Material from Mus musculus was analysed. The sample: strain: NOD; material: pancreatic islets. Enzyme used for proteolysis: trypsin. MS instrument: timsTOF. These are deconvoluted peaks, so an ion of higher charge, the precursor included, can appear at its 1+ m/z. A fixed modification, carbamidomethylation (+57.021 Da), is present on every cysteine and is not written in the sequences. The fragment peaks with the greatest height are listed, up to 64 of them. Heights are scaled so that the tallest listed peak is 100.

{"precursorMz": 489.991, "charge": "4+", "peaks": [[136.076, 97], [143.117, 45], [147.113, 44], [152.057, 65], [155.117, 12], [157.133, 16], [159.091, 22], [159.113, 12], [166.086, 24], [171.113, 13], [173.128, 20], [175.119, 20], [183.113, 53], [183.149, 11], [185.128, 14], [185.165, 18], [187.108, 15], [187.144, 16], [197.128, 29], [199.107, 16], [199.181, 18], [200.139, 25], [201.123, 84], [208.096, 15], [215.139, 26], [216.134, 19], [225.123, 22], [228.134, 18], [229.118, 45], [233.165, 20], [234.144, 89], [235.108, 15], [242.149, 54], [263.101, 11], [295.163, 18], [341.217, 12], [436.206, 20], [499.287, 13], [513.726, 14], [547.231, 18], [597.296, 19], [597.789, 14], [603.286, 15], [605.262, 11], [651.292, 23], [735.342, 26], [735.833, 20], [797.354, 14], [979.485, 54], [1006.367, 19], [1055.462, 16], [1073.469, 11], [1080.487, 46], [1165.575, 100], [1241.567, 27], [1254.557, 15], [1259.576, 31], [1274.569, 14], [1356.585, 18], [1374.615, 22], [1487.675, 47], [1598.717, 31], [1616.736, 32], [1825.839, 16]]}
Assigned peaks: none
Sequence: unknown
Precursor neutral mass: 1955.935 Da